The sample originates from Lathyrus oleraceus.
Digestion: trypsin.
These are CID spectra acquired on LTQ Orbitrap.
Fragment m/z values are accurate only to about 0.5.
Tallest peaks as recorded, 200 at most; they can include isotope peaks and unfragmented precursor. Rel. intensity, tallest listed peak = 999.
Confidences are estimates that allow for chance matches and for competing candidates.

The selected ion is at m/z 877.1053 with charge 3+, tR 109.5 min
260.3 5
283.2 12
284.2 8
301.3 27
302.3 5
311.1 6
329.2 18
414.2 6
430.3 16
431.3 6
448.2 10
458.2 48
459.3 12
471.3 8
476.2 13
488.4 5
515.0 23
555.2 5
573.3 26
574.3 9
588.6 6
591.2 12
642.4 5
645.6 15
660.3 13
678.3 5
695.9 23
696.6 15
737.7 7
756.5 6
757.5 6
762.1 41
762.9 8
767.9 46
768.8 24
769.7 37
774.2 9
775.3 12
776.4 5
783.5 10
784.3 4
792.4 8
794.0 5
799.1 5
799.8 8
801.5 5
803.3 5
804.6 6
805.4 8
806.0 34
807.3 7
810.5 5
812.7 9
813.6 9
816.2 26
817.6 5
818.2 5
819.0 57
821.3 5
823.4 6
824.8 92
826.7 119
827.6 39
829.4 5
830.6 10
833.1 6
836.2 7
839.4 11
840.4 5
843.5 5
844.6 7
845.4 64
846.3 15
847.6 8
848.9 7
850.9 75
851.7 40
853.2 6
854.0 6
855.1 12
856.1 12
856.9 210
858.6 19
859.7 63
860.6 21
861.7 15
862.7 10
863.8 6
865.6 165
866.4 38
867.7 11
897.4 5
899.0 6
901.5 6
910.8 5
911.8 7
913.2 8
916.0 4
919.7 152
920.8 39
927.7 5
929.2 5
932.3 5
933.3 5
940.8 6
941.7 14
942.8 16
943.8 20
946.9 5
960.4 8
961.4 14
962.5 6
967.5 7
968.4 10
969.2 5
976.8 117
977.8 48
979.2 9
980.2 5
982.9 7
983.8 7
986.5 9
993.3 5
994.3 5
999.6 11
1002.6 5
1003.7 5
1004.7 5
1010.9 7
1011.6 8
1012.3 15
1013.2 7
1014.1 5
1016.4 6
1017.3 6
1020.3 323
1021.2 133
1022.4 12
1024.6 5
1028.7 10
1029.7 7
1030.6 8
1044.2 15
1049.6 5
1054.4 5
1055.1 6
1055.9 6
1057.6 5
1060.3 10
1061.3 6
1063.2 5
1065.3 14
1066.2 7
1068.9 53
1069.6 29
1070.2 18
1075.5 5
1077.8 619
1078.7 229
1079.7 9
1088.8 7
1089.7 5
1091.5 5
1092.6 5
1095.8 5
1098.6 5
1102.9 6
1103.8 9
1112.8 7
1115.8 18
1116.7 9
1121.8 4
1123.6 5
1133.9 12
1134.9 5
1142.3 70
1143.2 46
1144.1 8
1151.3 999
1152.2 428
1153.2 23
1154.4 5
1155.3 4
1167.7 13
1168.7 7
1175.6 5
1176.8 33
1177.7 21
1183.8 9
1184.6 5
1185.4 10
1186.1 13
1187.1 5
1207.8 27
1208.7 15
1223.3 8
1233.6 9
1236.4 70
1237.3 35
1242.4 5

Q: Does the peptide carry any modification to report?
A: No.

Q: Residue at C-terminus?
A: Lysine, K.

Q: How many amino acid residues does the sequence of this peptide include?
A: The peptide has 23 residues.

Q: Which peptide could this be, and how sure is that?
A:
  GTGLFDSNWNFTNFSPEKVVELK - near certain, 99%

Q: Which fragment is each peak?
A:
m/z 515.0: y9²⁺
m/z 695.9: y12²⁺ +TNF
m/z 769.7: y13²⁺ +F
m/z 826.7: y14²⁺ +N
m/z 919.7: y15²⁺ +W
m/z 976.8: y16²⁺ +N
m/z 1020.3: y17²⁺ +S
m/z 1077.8: y18²⁺ +D
m/z 1151.3: y19²⁺ +F
m/z 1207.8: y20²⁺ +L
m/z 1236.4: y21²⁺ +G
m/z 824.8: y21³⁺
m/z 458.2: b5-H2O
m/z 573.3: b6-H2O
m/z 459.3: b5-H2O M+1
m/z 574.3: b6-H2O M+1